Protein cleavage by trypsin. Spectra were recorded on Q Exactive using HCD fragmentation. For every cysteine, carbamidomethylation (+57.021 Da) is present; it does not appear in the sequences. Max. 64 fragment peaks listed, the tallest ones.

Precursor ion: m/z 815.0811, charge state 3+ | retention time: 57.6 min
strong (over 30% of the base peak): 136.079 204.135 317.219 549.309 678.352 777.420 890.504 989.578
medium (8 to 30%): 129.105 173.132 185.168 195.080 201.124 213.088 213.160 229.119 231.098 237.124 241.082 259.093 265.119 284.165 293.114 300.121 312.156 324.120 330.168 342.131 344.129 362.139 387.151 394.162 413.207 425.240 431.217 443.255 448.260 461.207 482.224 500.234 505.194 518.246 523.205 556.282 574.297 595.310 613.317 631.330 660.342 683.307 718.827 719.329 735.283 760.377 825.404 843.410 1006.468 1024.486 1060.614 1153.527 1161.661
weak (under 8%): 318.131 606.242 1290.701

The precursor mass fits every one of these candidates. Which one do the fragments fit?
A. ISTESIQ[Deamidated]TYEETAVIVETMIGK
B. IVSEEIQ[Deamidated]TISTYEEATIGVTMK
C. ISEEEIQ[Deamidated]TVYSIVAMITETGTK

A, namely ISTESIQ[Deamidated]TYEETAVIVETMIGK. The number of matched b and y ions is 18 for A, 1 for B and 2 for C.

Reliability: 0.98
Assignments: y7 (777.420); y8 (890.504); y6 (678.352); y9 (989.578); y2 (204.135); y5 (549.309); y3 (317.219); Y immonium (136.079); y4 (448.260); TE-H2O internal (213.088); y10 (1060.614); ESI internal (330.168); b5-H2O (500.234); b2 (201.124); b6 (631.330); VI internal (213.160); ESI-H2O internal (312.156); TE internal (231.098); YE internal (293.114); b8-H2O (843.410); b6-H2O (613.317); b3-H2O (284.165); b4-H2O (413.207); Q[Deamidated]TYE internal (523.205); STE-H2O internal (300.121); TY internal (265.119); EE internal (259.093); b5 (518.246); b4 (431.217); b9-H2O (1006.468); y11 (1161.661); b7 (760.377); ETM-H2O internal (344.129); VETM internal (461.207); VE internal (229.119); ETM internal (362.139); b10 (1153.527); EE-H2O internal (241.082); TY-CO internal (237.124); y6-H2O (660.342); b9 (1024.486); Q[Deamidated]TY internal (394.162); STE internal (318.131); y12 (1290.701)